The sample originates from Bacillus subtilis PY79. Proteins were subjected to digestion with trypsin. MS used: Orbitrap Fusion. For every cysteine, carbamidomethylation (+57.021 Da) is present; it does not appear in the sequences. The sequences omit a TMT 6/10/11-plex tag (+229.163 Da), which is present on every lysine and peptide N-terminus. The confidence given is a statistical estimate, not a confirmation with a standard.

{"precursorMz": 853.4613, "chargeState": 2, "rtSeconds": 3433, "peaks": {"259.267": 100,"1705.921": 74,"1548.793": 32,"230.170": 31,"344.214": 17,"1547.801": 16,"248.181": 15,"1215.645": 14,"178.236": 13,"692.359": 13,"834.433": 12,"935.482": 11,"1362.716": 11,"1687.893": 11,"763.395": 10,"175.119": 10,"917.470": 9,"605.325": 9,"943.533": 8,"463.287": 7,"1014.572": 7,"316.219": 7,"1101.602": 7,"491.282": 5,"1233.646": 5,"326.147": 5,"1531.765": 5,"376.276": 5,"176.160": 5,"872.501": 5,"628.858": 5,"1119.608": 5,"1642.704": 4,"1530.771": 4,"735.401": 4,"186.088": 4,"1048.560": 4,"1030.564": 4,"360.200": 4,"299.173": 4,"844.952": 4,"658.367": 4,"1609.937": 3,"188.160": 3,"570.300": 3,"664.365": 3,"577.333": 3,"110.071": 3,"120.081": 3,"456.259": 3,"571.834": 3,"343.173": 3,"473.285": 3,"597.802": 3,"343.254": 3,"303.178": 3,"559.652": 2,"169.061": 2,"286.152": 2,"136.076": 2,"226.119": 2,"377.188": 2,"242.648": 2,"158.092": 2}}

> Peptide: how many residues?
Length: 14 residues.

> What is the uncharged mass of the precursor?
1704.908 Da = 2 × (m/z − 1.00728).

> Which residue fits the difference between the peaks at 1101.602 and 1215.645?
A difference of 114.043 is observed; it matches asparagine (N), residue mass 114.043.

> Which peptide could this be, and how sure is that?
NFNSAATIANLGQR [99%]

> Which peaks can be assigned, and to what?
120.081 = F immonium, 158.092 = y1-NH3, 175.119 = y1, 230.170 = tag ion, 286.152 = y2-NH3, 299.173 = internal IAN, 303.178 = y2, 316.219 = a1, 343.173 = y3-NH3, 344.214 = b1, 360.200 = y3, 456.259 = y4-NH3, 463.287 = a2, 473.285 = y4, 491.282 = b2, 570.300 = y5-NH3, 577.333 = a3, 605.325 = b3, 658.367 = y6, 664.365 = a4, 692.359 = b4, 735.401 = a5, 763.395 = b5, 834.433 = b6, 844.952 = precursor-NH3(2+), 872.501 = y8, 917.470 = b7-H2O, 935.482 = b7, 943.533 = y9, 1014.572 = y10, 1030.564 = b8-H2O, 1048.560 = b8, 1101.602 = y11, 1119.608 = b9, 1215.645 = y12, 1233.646 = b10, 1362.716 = y13, 1705.921 = precursor